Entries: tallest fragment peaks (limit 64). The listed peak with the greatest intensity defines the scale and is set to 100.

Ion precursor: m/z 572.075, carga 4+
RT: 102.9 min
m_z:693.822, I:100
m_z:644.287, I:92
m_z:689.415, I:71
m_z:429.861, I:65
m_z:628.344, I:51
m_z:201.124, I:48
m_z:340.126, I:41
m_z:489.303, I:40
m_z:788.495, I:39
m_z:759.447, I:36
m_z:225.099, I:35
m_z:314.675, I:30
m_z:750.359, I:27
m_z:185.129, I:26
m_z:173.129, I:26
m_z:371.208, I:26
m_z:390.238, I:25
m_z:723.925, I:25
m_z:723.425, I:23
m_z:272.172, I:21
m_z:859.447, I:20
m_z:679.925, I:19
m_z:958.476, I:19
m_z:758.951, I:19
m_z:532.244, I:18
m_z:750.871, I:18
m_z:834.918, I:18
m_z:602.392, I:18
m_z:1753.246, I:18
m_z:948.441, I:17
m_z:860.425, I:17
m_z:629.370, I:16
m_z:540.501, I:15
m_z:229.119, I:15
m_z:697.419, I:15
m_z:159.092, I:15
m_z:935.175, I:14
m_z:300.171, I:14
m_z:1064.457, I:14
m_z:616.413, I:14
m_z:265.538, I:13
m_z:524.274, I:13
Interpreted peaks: y5 = 616.41, y12++ = 679.93, y13++ +S = 723.43, y14++ +A = 758.95, b2 +IW = 300.17, b3 +A = 371.21, a2 = 272.17, Imm-W = 159.09, y13++ iso1 = 723.93
Putative peptide: IWAPTAEASTELTGLKEVIKK, strong, 90%
Elemental formula: C104H173N25O32; Bond coverage: 6 of 20; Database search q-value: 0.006; Taxon: Mus musculus; Order not fixed by the main ion series: I1-W2, P4-E7, T10-K16, E17-K21

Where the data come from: The sample originates from Mus musculus. For digestion, trypsin was used. The instrument was Orbitrap Exploris 480, and the fragmentation method was HCD.